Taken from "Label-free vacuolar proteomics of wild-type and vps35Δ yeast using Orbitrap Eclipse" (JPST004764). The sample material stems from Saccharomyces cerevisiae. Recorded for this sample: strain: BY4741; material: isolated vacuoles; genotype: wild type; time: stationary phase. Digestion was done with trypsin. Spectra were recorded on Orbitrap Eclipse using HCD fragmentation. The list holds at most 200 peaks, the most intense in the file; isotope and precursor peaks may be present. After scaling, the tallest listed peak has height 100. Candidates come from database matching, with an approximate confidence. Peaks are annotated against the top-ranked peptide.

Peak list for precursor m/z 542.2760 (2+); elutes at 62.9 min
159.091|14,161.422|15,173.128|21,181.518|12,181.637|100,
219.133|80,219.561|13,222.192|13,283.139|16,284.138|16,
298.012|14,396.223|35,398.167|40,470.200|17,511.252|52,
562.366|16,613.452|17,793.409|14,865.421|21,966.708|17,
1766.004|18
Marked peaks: 219.133 y2, 398.167 b4, 511.252 b5, 865.421 b8, 283.139 int PAN, 396.223 int PANL, 159.091 imm. W
Sequences that fit:
1) DPANLPWASL: 0.80
Observed mass: 1082.537 Da